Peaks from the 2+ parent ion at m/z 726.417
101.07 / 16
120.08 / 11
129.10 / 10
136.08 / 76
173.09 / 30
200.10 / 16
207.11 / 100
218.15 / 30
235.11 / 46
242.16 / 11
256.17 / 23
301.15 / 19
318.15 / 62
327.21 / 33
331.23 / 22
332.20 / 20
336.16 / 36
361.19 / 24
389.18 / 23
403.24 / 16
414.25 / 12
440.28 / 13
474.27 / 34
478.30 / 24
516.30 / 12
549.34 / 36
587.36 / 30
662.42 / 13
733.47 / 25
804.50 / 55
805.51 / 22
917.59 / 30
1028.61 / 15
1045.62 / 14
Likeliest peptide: AYTAQIAALAFLAK [0.99]
Calculated mass: 1450.8184 Da; Explained intensity: 74%; Backbone bonds with an ion: 9 of 13; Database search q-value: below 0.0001; Protein: Glutamine--fructose-6-phosphate aminotransferase [isomerizing] (glmS, Q97SQ9)
Fragment ions:
101.07 / 16 <Q immonium>
120.08 / 11 <F immonium>
129.10 / 10 <y1-H2O>
136.08 / 76 <Y immonium>
173.09 / 30 <TA internal>
200.10 / 16 <AQ internal>
207.11 / 100 <a2>
218.15 / 30 <y2>
235.11 / 46 <b2>
242.16 / 11 <?>
256.17 / 23 <IAA internal>
301.15 / 19 <TAQ internal>
318.15 / 62 <b3-H2O>
327.21 / 33 <?>
331.23 / 22 <y3>
332.20 / 20 <LAF internal>
336.16 / 36 <b3>
361.19 / 24 <?>
389.18 / 23 <b4-H2O>
403.24 / 16 <?>
414.25 / 12 <?>
440.28 / 13 <?>
474.27 / 34 <?>
478.30 / 24 <y4>
516.30 / 12 <?>
549.34 / 36 <y5>
587.36 / 30 <?>
662.42 / 13 <y6>
733.47 / 25 <?>
804.50 / 55 <y8>
805.51 / 22 <?>
917.59 / 30 <y9>
1028.61 / 15 <y10-NH3>
1045.62 / 14 <?>

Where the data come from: Species listed for the study: Streptococcus pneumoniae TIGR4 and Streptococcus pneumoniae D39. Cleaved with trypsin. Instrument for these spectra: Q Exactive HF.